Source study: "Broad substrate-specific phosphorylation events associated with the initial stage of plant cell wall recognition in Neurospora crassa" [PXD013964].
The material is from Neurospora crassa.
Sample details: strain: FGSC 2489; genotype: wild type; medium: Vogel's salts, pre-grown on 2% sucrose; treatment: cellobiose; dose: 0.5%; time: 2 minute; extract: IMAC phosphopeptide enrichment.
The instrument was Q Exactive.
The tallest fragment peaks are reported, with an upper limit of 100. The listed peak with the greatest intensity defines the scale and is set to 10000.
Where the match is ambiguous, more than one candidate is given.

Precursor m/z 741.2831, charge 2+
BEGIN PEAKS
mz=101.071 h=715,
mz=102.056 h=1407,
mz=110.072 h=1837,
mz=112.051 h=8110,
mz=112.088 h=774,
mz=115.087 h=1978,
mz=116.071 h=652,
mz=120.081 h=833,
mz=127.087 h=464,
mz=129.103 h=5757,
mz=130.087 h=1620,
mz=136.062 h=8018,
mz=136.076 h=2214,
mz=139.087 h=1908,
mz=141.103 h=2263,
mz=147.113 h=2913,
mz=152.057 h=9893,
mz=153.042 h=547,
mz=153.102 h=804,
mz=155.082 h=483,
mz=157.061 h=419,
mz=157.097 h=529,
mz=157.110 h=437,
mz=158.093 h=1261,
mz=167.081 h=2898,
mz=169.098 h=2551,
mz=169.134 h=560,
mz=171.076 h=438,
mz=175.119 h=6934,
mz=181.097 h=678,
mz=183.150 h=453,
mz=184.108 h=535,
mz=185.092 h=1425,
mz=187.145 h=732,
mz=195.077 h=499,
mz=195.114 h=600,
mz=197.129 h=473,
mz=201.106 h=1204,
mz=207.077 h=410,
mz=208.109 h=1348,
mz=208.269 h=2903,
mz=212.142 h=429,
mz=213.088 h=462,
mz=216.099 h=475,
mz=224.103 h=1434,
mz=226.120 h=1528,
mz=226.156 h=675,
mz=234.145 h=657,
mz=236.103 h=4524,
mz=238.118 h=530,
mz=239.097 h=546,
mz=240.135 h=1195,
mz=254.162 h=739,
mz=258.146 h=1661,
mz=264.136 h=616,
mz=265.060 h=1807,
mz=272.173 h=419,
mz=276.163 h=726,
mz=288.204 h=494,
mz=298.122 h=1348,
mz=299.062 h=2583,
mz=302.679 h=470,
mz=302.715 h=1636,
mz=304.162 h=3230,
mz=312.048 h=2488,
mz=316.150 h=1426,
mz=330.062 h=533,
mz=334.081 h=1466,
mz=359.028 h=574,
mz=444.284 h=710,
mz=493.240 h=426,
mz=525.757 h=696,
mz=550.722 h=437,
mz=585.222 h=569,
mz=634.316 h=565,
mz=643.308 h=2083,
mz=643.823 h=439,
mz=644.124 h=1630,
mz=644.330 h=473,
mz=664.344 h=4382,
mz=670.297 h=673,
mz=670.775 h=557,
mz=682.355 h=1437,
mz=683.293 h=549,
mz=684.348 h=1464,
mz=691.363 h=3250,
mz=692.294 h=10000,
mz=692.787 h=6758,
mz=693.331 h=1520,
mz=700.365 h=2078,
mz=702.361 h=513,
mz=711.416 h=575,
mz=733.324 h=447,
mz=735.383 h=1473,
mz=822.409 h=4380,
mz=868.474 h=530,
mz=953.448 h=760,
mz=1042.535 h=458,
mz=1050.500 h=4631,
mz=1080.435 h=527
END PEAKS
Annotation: {"175.119": "y1", "276.163": "y2", "664.344": "y5", "735.383": "y6", "822.409": "y7", "953.448": "y8", "1050.500": "y9", "525.757": "y9^2+", "265.060": "b2", "157.110": "y1-H2O", "158.093": "y1-NH3", "167.081": "b2-H3PO4", "334.081": "b3-H3PO4", "692.294": "precursor-H3PO4^2+", "101.071": "imm Q", "112.088": "imm R-NH3", "136.076": "imm Y", "692.787": "precursor-H3PO4^2+ isotope"}
Possible identities:
1. S[Phospho]PS[Phospho]PMSAPQYTR - 0.99
Molecular formula: C56H90N16O25P2S
Precursor neutral mass: 1480.552 Da
Order not shown by the fragments: S1-P2, P8-Y10